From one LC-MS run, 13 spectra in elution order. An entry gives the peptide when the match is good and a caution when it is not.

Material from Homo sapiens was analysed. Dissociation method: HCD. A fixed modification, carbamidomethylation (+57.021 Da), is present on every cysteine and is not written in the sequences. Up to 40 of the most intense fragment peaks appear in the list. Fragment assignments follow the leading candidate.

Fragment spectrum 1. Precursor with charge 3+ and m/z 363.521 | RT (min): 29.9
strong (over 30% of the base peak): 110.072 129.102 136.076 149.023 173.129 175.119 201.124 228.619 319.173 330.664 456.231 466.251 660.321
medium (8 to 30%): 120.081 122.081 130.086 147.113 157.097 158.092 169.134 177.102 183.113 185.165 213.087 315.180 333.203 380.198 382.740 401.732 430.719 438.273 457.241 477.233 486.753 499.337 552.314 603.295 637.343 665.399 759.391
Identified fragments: {"imm. H": 110.072, "imm. F": 120.081, "internal VG-CO": 129.102, "internal VG": 157.097, "y1-NH3": 158.092, "y1": 175.119, "a2": 201.124, "y4++": 228.619, "y3": 319.173, "y6++": 330.664, "y7++": 380.198, "y8++": 430.719, "y4": 456.231, "y5": 603.295, "y6": 660.321, "y7": 759.391}
Match: VETVGFHGSR
Certainty: confident
Calculated mass: 1087.5411 Da
Protein's organism: Homo sapiens

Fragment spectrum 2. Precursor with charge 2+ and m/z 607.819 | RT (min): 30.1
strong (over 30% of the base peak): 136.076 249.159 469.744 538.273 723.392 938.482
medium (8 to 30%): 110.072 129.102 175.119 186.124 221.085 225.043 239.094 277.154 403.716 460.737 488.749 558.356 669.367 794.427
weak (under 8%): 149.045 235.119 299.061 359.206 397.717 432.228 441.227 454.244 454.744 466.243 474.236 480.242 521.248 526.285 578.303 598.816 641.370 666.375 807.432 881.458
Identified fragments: {"imm. H": 110.072, "imm. Y": 136.076, "y1": 175.119, "internal GK": 186.124, "internal PH": 235.119, "a2": 249.159, "b2": 277.154, "y7++": 397.717, "y8-H2O++": 432.228, "y9-H2O++": 460.737, "y9++": 469.744, "b5-H2O": 474.236, "y4-NH3": 521.248, "y10++": 526.285, "y4": 538.273, "p-H2O++": 598.816, "y6": 723.392, "y7": 794.427, "y8": 881.458, "y9": 938.482}
Match: YIGSAGKPHER
Certainty: confident
Calculated mass: 1213.6204 Da
Protein's organism: Homo sapiens

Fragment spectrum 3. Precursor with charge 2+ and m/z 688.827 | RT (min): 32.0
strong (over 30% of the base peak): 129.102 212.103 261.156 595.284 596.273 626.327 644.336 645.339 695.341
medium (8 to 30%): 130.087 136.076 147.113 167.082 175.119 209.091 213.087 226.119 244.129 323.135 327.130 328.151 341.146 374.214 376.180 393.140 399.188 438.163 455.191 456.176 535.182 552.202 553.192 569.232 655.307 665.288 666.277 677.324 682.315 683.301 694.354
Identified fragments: {"y1-H2O": 129.102, "y1-NH3": 130.087, "imm. Y": 136.076, "y1": 147.113, "b2": 212.103, "y2-NH3": 244.129, "y2": 261.156, "y3": 376.180, "internal YN[Deamidated]N": 393.140, "b4-NH3": 438.163, "b4": 455.191, "b5-NH3": 552.202, "b5": 569.232, "y5": 596.273, "b6-NH3": 665.288, "b6": 682.315, "y6": 695.341}
Match: PNNENIVGYN[Deamidated]NK
Certainty: leaning
Other possibilities: PN[Deamidated]NENIVGYNNK, doubtful; PNN[Deamidated]ENIVGYNNK, doubtful
The peaks do not settle the modification site.
Protein's organism: Homo sapiens

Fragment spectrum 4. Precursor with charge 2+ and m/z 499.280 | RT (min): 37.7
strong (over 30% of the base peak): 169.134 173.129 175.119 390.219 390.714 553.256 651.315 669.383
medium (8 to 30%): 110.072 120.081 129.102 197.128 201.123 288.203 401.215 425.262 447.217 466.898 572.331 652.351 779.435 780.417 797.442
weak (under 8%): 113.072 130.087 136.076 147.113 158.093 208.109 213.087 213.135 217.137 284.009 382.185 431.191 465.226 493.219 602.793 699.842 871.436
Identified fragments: {"imm. H": 110.072, "imm. F": 120.081, "y1-NH3": 158.093, "a2": 173.129, "y1": 175.119, "b2": 201.123, "y2": 288.203, "internal PFH": 382.185, "y6-NH3++": 390.714, "y3": 425.262, "y4": 572.331, "y5-NH3": 652.351, "y5": 669.383, "y6-NH3": 780.417, "y6": 797.442}
Match: TVQPFHLR
Certainty: fairly confident
Calculated mass: 996.5505 Da
Protein's organism: Homo sapiens

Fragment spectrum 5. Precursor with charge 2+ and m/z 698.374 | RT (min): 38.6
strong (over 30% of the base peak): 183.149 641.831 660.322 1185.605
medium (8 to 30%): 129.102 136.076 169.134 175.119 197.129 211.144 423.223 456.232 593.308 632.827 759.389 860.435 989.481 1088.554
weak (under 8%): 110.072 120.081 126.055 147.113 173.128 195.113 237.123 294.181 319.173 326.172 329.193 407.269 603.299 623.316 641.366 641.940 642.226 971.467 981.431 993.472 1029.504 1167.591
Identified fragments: {"imm. H": 110.072, "imm. F": 120.081, "internal PV-CO": 169.134, "y1": 175.119, "a2": 183.149, "internal PP": 195.113, "internal PV": 197.129, "b2": 211.144, "internal PPV": 294.181, "y3": 319.173, "internal PVE": 326.172, "b4": 407.269, "internal PPVE": 423.223, "y4": 456.232, "y11++": 593.308, "y5": 603.299, "y12-H2O++": 632.827, "y12++": 641.831, "y6": 660.322, "y7": 759.389, "y8": 860.435, "y9-H2O": 971.467, "y9": 989.481, "y10": 1088.554, "y11-H2O": 1167.591, "y11": 1185.605}
Match: LPPVETVGFHGSR
Certainty: confident
Calculated mass: 1394.7306 Da
Protein's organism: Homo sapiens

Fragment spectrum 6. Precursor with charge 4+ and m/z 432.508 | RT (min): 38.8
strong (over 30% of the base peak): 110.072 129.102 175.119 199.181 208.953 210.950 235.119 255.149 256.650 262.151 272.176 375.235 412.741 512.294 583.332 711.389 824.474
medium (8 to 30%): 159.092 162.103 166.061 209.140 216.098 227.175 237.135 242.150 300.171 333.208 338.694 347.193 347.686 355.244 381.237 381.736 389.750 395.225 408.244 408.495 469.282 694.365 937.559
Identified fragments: {"imm. H": 110.072, "y1": 175.119, "internal LL-CO": 199.181, "internal HV-CO": 209.140, "internal TN": 216.098, "internal LL": 227.175, "b2": 235.119, "internal HV": 237.135, "internal LQ": 242.150, "y4++": 256.650, "y2": 262.151, "y6-H2O++": 347.193, "y6-NH3++": 347.686, "y3": 375.235, "y14++++": 408.244, "y14++++ iso1": 408.495, "y7++": 412.741, "y8++": 469.282, "y4": 512.294, "y5": 583.332, "y6-NH3": 694.365, "y6": 711.389, "y7": 824.474, "y8": 937.559}
Match: PHVKTNLLLQAHLSR
Certainty: confident
Calculated mass: 1726.0002 Da
Protein's organism: Homo sapiens

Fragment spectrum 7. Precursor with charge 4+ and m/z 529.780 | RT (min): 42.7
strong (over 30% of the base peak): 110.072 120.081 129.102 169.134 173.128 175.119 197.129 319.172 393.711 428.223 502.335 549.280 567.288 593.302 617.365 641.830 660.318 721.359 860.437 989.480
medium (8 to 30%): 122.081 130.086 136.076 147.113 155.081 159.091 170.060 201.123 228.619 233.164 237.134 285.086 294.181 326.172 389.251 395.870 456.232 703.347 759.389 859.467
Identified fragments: {"imm. H": 110.072, "imm. F": 120.081, "internal PG": 155.081, "internal VP-CO": 169.134, "internal TV-CO": 173.128, "y1": 175.119, "internal VP": 197.129, "internal TV": 201.123, "y4++": 228.619, "b2": 237.134, "internal PPV": 294.181, "y3": 319.172, "internal PVE": 326.172, "y11+++": 395.870, "y12+++": 428.223, "y4": 456.232, "b6-H2O": 549.280, "b6": 567.288, "y11++": 593.302, "y12++": 641.830, "y6": 660.318, "b8-H2O": 703.347, "b8": 721.359, "y7": 759.389, "y8": 860.437, "y9": 989.480}
Match: VHSGSVPGLPPVETVGFHGSR
Certainty: confident
Calculated mass: 2115.0861 Da
Protein's organism: Homo sapiens

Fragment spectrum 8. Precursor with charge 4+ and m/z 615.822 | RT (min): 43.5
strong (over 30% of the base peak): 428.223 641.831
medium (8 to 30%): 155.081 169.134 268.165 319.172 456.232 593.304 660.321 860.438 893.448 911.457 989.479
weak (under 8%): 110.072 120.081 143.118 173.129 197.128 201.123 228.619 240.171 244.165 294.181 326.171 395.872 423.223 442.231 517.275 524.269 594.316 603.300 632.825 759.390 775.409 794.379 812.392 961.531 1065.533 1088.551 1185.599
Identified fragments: {"imm. H": 110.072, "imm. F": 120.081, "internal PG": 155.081, "internal VP-CO": 169.134, "a2": 173.129, "internal VP": 197.128, "b2": 201.123, "y4++": 228.619, "internal PGL": 268.165, "internal PPV": 294.181, "y3": 319.172, "internal PVE": 326.171, "y11+++": 395.872, "internal PPVE": 423.223, "y12+++": 428.223, "y4": 456.232, "y15+++": 517.275, "b12-H2O++": 524.269, "y11++": 593.304, "y5": 603.300, "y12-H2O++": 632.825, "y12++": 641.831, "y6": 660.321, "y7": 759.390, "y15++": 775.409, "b9-H2O": 794.379, "b9": 812.392, "y8": 860.438, "b10-H2O": 893.448, "b10": 911.457, "y9": 989.479, "b12": 1065.533, "y10": 1088.551, "y11": 1185.599}
Match: LSGSVHSGSVPGLPPVETVGFHGSR
Certainty: confident
Calculated mass: 2459.2557 Da
Protein's organism: Homo sapiens

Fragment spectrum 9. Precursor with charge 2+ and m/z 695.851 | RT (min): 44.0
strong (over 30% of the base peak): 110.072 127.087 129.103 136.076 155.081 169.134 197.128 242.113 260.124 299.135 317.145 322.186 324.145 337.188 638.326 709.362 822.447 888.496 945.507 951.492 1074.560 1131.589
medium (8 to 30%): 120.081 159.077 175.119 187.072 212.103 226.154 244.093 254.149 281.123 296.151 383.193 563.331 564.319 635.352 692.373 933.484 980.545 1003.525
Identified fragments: {"imm. H": 110.072, "internal GP-CO": 127.087, "internal GP": 155.081, "a2": 159.077, "internal PV-CO": 169.134, "b2": 187.072, "internal PV": 197.128, "internal GPG": 212.103, "y3-H2O": 242.113, "b3": 244.093, "internal GPV": 254.149, "y3": 260.124, "y4-H2O": 299.135, "y4": 317.145, "internal LAH": 322.186, "internal EGPV": 383.193, "y7": 638.326, "y8": 709.362, "y9": 822.447, "y10-H2O": 933.484, "y10": 951.492, "b10": 1003.525, "b11": 1074.560, "b12": 1131.589}
Match: GEGPVELAHLAGPGS
Certainty: confident
Calculated mass: 1389.6888 Da
Protein's organism: Homo sapiens

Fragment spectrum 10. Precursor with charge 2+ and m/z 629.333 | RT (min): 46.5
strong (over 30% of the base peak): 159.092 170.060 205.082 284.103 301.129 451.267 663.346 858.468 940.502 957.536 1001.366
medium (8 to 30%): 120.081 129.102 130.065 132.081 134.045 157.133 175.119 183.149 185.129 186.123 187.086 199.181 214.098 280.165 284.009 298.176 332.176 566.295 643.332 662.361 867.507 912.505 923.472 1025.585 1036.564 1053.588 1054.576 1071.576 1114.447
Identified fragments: {"y1": 134.045, "internal LA-CO": 157.133, "imm. W": 159.092, "internal LA": 185.129, "y2": 205.082, "internal PSL-H2O": 280.165, "b2-NH3": 284.103, "internal PSL": 298.176, "b2": 301.129, "b5": 643.332, "y8": 858.468, "a8": 912.505, "b8-NH3": 923.472, "b8": 940.502, "y9": 957.536, "a9": 1025.585, "b9-NH3": 1036.564, "b9": 1053.588, "y10": 1071.576}
Match: WNVSRPSLLAD
Certainty: confident
Calculated mass: 1256.6513 Da
Protein's organism: Homo sapiens

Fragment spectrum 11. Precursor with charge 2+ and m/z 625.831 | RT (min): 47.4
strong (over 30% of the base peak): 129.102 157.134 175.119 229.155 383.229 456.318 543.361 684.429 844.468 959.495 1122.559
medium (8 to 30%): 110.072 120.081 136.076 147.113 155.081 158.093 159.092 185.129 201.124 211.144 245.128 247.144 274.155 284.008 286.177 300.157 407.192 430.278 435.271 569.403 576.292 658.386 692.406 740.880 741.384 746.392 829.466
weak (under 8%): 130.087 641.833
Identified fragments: {"imm. Y": 136.076, "y1-NH3": 158.093, "imm. W": 159.092, "y1": 175.119, "b2-H2O": 274.155, "b3": 407.192, "y4": 430.278, "y5": 543.361, "y6": 658.386, "y7": 844.468, "y8": 959.495, "y9": 1122.559}
Match: KYDWDLLAAR
Certainty: confident
Calculated mass: 1249.6455 Da
Protein's organism: Homo sapiens

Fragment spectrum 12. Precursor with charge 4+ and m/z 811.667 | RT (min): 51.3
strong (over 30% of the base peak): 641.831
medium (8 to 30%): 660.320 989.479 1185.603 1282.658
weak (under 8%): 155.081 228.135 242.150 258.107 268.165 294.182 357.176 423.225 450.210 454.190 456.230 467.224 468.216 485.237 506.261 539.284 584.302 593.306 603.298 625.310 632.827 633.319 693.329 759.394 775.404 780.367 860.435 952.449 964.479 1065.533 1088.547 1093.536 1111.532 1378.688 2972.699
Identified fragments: {"internal PG": 155.081, "b3": 228.135, "internal LQ": 242.150, "internal QE": 258.107, "internal PGL": 268.165, "internal PPV": 294.182, "internal QEV": 357.176, "internal PPVE": 423.225, "y4": 456.230, "b5-H2O": 467.224, "b5": 485.237, "b6": 584.302, "y11++": 593.306, "y5": 603.298, "y12-H2O++": 632.827, "y12-NH3++": 633.319, "y12++": 641.831, "y6": 660.320, "y7": 759.394, "y15++": 775.404, "y8": 860.435, "y9": 989.479, "y10": 1088.547, "b12-NH3": 1111.532, "y11": 1185.603, "y12": 1282.658}
Match: GGLQEVEALSGSVHSGSVPGLPPVETVGFHGSR
Certainty: fairly confident
Calculated mass: 3242.6320 Da
Protein's organism: Homo sapiens

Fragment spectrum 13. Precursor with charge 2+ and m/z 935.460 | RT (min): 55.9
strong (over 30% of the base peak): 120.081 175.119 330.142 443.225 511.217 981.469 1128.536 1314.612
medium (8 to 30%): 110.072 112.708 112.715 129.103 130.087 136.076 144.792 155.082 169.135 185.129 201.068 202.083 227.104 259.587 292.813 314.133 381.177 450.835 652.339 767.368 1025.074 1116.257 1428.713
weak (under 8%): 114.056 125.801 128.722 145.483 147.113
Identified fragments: {"imm. F": 120.081, "imm. Y": 136.076, "y1": 175.119, "b2": 202.083, "b3": 330.142, "b4": 443.225, "y5": 652.339, "y6": 767.368, "y8": 981.469, "y9": 1128.536, "y10": 1314.612}
Match: SNQIIWFVDDTNVYR
Certainty: confident
Calculated mass: 1868.9057 Da
Protein's organism: Homo sapiens